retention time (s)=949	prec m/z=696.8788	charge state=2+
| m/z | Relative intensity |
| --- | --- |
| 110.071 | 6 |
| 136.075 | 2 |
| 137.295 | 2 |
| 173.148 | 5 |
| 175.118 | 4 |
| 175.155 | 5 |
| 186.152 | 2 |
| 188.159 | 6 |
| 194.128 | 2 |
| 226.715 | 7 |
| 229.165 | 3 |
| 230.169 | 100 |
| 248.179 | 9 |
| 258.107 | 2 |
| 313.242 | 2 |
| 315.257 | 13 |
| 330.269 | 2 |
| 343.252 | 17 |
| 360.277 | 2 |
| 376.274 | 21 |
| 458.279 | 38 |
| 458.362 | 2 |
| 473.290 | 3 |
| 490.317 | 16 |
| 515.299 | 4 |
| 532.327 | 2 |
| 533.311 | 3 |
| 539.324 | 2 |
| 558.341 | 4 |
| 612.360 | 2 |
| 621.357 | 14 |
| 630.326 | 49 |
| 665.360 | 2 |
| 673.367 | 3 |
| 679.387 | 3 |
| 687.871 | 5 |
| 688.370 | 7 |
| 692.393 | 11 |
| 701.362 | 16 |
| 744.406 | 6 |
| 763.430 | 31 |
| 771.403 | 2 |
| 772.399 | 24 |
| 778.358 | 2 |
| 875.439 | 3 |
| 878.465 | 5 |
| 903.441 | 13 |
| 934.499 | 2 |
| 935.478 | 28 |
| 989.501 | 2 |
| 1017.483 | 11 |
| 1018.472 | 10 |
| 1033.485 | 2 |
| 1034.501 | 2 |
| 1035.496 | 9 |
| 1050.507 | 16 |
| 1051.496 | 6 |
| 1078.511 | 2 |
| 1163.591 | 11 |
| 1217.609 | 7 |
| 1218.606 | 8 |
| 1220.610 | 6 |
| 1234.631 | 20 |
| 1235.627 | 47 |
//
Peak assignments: 230.169 (intact tag), 258.107 (internal DAA), 315.257 (a1), 343.252 (b1), 376.274 (y1), 458.279 (b2), 473.290 (y2-NH3), 490.317 (y2), 515.299 (b3), 621.357 (y3), 630.326 (b4), 673.367 (a5), 687.871 (prec-H2O^2), 688.370 (prec-NH3^2), 692.393 (y4), 701.362 (b5), 744.406 (a6), 763.430 (y5), 772.399 (b6), 875.439 (a7), 878.465 (y6), 903.441 (b7), 935.478 (y7), 989.501 (a8), 1017.483 (b8), 1018.472 (b8 iso1), 1033.485 (y8-NH3), 1034.501 (y8-NH3 iso1), 1050.507 (y8), 1051.496 (y8 iso1)
Peptide call: (+229.16)-LDGDAAMNK(+229.16)
How sure: 0.99
Elemental formula: C53[13C]8H103N13[15N]2O19S | Monoisotopic mass: 1391.7484 Da | Mass error: -3.9 ppm | Share of listed intensity explained: 71% | Bond coverage: 8 of 8 | Protein's organism: Arabidopsis thaliana | Observed mass: 1391.743 Da

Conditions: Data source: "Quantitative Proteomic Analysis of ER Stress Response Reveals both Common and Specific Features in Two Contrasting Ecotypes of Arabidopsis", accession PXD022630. Biological source: Arabidopsis thaliana. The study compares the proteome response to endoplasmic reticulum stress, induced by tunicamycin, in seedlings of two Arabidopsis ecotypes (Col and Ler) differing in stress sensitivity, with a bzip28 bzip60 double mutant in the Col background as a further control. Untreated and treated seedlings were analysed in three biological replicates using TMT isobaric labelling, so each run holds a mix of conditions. The sample: material: whole seedlings. Digestion enzyme: trypsin. Spectra were recorded on Q Exactive using HCD fragmentation.